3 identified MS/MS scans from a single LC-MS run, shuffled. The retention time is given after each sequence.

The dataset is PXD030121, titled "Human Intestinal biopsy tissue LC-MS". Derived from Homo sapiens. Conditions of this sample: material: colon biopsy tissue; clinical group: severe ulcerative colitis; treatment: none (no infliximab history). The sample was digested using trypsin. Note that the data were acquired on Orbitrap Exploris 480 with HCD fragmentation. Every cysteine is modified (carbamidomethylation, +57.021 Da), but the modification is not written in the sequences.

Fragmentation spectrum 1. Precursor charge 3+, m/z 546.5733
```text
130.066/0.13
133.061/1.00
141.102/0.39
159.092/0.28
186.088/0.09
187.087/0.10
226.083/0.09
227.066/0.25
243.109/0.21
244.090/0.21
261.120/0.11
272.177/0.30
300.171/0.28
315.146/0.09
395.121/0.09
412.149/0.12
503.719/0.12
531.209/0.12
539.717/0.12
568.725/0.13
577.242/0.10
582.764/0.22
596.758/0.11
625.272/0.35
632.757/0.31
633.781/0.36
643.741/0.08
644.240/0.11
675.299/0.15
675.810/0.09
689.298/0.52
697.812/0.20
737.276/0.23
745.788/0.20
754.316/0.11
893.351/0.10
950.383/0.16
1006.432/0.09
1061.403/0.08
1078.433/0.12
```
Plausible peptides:
  IWQCHSHGWGQQN: 99%
Peak assignments:
133.06 → y1
159.09 → immonium W
186.09 → int. GQ
243.11 → y2-H2O
244.09 → y2-NH3
261.12 → y2
272.18 → a2
300.17 → b2
315.15 → int. WQ
503.72 → b8++
596.76 → b9++
625.27 → b10++
689.30 → y6
1006.43 → b8
tR = 16.3 min

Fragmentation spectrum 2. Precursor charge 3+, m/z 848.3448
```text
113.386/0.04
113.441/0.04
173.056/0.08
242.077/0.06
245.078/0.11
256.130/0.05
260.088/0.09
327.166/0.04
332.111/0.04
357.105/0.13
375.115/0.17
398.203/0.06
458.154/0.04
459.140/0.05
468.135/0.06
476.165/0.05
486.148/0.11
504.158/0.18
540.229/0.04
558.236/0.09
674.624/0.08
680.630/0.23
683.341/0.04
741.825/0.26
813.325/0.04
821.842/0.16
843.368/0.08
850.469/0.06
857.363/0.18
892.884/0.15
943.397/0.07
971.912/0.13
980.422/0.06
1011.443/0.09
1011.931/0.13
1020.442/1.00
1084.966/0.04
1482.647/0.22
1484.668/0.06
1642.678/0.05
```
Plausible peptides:
  DGSDEPGTAACPNGSFHCTNTGYK: 99%
Peak assignments:
173.06 → b2
242.08 → b3-H2O
245.08 → int. DE
256.13 → int. PGT
260.09 → b3
327.17 → int. PGTA
332.11 → int. SDE
357.11 → b4-H2O
375.12 → b4
398.20 → int. PGTAA
476.17 → a5
486.15 → b5-H2O
504.16 → b5
558.24 → int. PGTAAC
683.34 → y6
741.83 → y13++
813.33 → y14-NH3++
821.84 → y14++
843.37 → y7
857.36 → y15++
892.88 → y16++
943.40 → y17++
971.91 → y18++
980.42 → y8
1011.44 → y19-H2O++
1011.93 → y19-NH3++
1020.44 → y19++
1084.97 → y20++
1482.65 → y13
1642.68 → y14
tR = 19.8 min

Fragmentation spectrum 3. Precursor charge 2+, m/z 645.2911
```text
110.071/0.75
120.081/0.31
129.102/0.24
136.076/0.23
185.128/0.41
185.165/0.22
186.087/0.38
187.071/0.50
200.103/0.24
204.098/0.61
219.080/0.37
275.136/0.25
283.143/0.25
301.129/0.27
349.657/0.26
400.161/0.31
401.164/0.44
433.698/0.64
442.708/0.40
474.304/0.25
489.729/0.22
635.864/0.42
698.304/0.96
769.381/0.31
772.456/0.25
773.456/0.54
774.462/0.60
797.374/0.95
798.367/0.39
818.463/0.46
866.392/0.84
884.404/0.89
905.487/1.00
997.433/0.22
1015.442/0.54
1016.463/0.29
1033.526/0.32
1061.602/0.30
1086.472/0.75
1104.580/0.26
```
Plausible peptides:
  HYGPGWVSMANA: 99%
Peak assignments:
110.07 → immonium H
136.08 → immonium Y
186.09 → y2-H2O
187.07 → y2-NH3
204.10 → y2
219.08 → int. SM
275.14 → y3
301.13 → b2
349.66 → b6++
433.70 → b8-H2O++
442.71 → b8++
698.30 → b6
769.38 → a7
797.37 → b7
866.39 → b8-H2O
884.40 → b8
997.43 → b9-H2O
1015.44 → b9
1086.47 → b10
tR = 45.6 min